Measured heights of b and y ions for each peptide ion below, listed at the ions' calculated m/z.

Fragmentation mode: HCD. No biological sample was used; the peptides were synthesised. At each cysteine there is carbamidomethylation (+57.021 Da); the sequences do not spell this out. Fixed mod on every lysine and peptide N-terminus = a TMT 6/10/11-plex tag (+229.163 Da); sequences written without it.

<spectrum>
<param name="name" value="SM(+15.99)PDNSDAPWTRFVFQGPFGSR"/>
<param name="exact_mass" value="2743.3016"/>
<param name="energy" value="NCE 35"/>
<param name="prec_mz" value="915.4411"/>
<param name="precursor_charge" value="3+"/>
<mz>175.12 317.20 319.17 464.24 563.29 620.32 649.34 676.32 748.37 841.43 876.95 895.44 925.44 934.47 992.42 994.51 1035.00 1063.46 1092.52 1140.04 1141.04</mz>
<intensity>9 9 2 6 3 8 2 3 3 6 100 9 2 3 11 5 17 6 2 6 15</intensity>
<ion>"y1" "b1" "y3" "b2" "y5" "y6" "y11 2+" "b4" "y7" "y14 2+" "y15 2+" "y8" "b14 2+" "y16 2+" "b7" "y9" "y18 2+" "b8" "y19 2+" "b18 2+" "y20 2+"</ion>
</spectrum>

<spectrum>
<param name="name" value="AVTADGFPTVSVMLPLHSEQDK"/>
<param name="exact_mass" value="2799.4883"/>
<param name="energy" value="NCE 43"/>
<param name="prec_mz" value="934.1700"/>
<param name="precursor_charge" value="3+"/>
<mz>301.21 376.28 400.28 486.75 491.30 501.32 543.29 572.36 591.82 619.36 687.39 744.41 748.40 835.44 891.48 972.49 1085.58 1089.58 1182.63 1188.65 1275.68 1295.72 1374.75 1426.76 1505.79</mz>
<intensity>17 22 20 8 4 13 1 10 3 12 36 62 12 32 100 14 3 5 16 3 2 3 1 1 1</intensity>
<ion>"b1" "y1" "b2" "y6 2+" "y2" "b3" "y7 2+" "b4" "y8 2+" "y3" "b5" "b6" "y4" "y5" "b7" "y6" "y7" "b9" "y8" "b10" "b11" "y9" "b12" "y10" "b13"</ion>
</spectrum>

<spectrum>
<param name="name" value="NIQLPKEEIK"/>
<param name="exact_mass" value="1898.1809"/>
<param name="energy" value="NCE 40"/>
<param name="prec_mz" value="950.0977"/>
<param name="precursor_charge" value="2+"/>
<mz>344.21 376.28 457.30 489.36 585.36 601.38 618.40 657.92 698.44 705.92 747.45 1104.70 1152.75 1201.76 1314.84 1410.84</mz>
<intensity>75 29 48 17 100 16 10 3 27 3 7 4 2 30 5 2</intensity>
<ion>"b1" "y1" "b2" "y2" "b3" "y6 2+" "y3" "y7 2+" "b4" "b8 2+" "y4" "y5" "b6" "y6" "y7" "b8"</ion>
</spectrum>

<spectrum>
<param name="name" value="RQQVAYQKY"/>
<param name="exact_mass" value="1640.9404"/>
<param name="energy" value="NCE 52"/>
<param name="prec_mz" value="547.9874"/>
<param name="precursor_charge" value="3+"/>
<mz>182.08 193.64 257.67 321.70 371.23 386.27 406.75 514.33 539.34 642.39 667.40 741.46 812.49 975.56 1103.62</mz>
<intensity>28 16 22 55 13 52 16 100 29 27 13 15 17 12 6</intensity>
<ion>"y1" "b1 2+" "b2 2+" "b3 2+" "b4 2+" "b1" "b5 2+" "b2" "y2" "b3" "y3" "b4" "b5" "b6" "b7"</ion>
</spectrum>

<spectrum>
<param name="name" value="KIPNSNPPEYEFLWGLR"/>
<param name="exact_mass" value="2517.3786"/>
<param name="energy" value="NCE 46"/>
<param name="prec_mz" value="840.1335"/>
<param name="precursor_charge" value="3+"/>
<mz>175.12 288.20 294.22 345.22 350.76 399.29 456.31 499.82 531.30 556.85 587.43 605.37 644.39 700.51 718.42 791.46 911.61 920.50 998.64 1083.56 1112.68 1212.60 1309.66 1406.71</mz>
<intensity>42 5 52 14 32 4 40 16 17 30 100 4 10 24 3 23 6 8 2 16 6 9 15 9</intensity>
<ion>"y1" "y2" "b1 2+" "y3" "b2 2+" "b3 2+" "b4 2+" "b5 2+" "y4" "b6 2+" "b1" "b7 2+" "y5" "b2" "b9 2+" "y6" "b4" "y7" "b5" "y8" "b6" "y9" "y10" "y11"</ion>
</spectrum>

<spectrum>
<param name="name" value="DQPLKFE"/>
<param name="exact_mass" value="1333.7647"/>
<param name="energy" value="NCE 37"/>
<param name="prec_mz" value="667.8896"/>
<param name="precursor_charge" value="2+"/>
<mz>345.20 473.26 495.79 520.83 570.31 594.36 652.39 683.39 765.47 862.52 990.58</mz>
<intensity>100 85 7 68 15 33 29 33 5 85 24</intensity>
<ion>"b1" "b2" "y6 2+" "b5 2+" "b3" "b6 2+" "y3" "b4" "y4" "y5" "y6"</ion>
</spectrum>

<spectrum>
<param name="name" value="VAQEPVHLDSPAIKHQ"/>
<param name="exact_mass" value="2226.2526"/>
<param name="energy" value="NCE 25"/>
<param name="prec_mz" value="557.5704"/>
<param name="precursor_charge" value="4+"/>
<mz>147.08 284.14 321.20 458.93 461.79 495.78 505.30 524.30 528.33 552.32 562.82 609.84 619.36 641.39 648.72 653.35 657.38 687.89 694.40 737.40 785.95 793.94 825.51 853.50</mz>
<intensity>26 26 9 69 6 43 20 51 9 29 29 20 46 14 100 11 43 43 40 20 9 6 6 26</intensity>
<ion>"y1" "y2" "y3 2+" "y10 3+" "y6 2+" "b7 2+" "y7 2+" "y12 3+" "b3" "b8 2+" "y8 2+" "b9 2+" "y9 2+" "y3" "b14 3+" "b10 2+" "b4" "y10 2+" "b15 3+" "b12 2+" "y12 2+" "b13 2+" "y5" "b6"</ion>
</spectrum>

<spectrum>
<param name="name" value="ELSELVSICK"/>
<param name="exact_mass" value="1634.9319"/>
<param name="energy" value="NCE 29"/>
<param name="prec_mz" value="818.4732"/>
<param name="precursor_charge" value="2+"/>
<mz>359.21 376.28 472.30 536.31 559.33 649.39 688.37 736.42 801.46 835.49 900.52 948.57 987.56 1077.62 1100.64 1164.65 1260.67 1277.73</mz>
<intensity>51 29 40 60 23 26 52 100 71 62 86 41 30 19 12 35 14 35</intensity>
<ion>"b1" "y1" "b2" "y2" "b3" "y3" "b4" "y4" "b5" "y5" "b6" "y6" "b7" "y7" "b8" "y8" "b9" "y9"</ion>
</spectrum>

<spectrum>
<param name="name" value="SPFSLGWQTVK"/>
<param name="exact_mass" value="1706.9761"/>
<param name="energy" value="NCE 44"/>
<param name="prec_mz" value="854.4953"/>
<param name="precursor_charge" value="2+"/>
<mz>317.20 376.28 475.34 561.32 576.39 648.36 704.45 761.44 818.46 890.53 947.55 1004.54 1132.60 1391.79</mz>
<intensity>81 100 29 19 39 53 20 24 38 13 13 10 10 14</intensity>
<ion>"b1" "y1" "y2" "b3" "y3" "b4" "y4" "b5" "b6" "y5" "y6" "b7" "b8" "y10"</ion>
</spectrum>

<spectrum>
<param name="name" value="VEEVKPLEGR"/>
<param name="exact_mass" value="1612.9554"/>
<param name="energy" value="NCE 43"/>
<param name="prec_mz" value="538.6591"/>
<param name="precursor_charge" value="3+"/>
<mz>175.12 232.14 329.24 361.18 458.28 464.79 474.27 514.33 522.33 570.86 571.32 578.85 587.32 627.40 643.37 686.39 691.92 720.43 928.58 1027.65 1156.69 1285.73</mz>
<intensity>33 100 23 6 19 5 2 11 54 3 29 8 32 8 11 13 9 10 3 2 1 5</intensity>
<ion>"y1" "y2" "b1" "y3" "b2" "y6 2+" "y4" "y7 2+" "b5 2+" "b6 2+" "y5" "y8 2+" "b3" "b7 2+" "y9 2+" "b4" "b8 2+" "b9 2+" "y6" "y7" "y8" "y9"</ion>
</spectrum>

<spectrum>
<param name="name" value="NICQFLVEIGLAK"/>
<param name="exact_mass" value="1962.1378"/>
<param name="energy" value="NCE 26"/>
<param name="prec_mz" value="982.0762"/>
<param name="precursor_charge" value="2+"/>
<mz>344.21 376.28 447.31 457.30 560.40 617.33 617.42 730.50 745.39 859.55 892.45 958.61 1005.54 1071.70 1104.61 1218.77 1233.65 1346.73 1403.76 1506.86 1516.84 1587.88 1619.94</mz>
<intensity>27 84 67 65 19 22 100 65 36 99 45 56 65 46 80 22 58 68 18 43 24 26 10</intensity>
<ion>"b1" "y1" "y2" "b2" "y3" "b3" "y4" "y5" "b4" "y6" "b5" "y7" "b6" "y8" "b7" "y9" "b8" "b9" "b10" "y11" "b11" "b12" "y12"</ion>
</spectrum>

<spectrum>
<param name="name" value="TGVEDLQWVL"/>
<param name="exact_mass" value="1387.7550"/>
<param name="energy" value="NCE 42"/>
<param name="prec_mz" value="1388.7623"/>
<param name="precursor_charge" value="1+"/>
<mz>331.22 388.24 487.31 616.35 731.38 844.46 972.52</mz>
<intensity>22 38 22 20 100 9 7</intensity>
<ion>"b1" "b2" "b3" "b4" "b5" "b6" "b7"</ion>
</spectrum>

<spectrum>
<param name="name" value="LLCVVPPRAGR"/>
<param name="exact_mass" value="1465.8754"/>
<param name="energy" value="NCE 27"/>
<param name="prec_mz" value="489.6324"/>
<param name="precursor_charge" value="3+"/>
<mz>175.12 327.20 343.25 376.73 456.34 506.28 556.33 562.82 582.86 616.37 646.89 653.38 715.44 814.51</mz>
<intensity>17 100 14 6 13 11 15 33 6 61 23 84 83 35</intensity>
<ion>"y1" "y6 2+" "b1" "y7 2+" "b2" "y9 2+" "y5" "y10 2+" "b8 2+" "b3" "b10 2+" "y6" "b4" "b5"</ion>
</spectrum>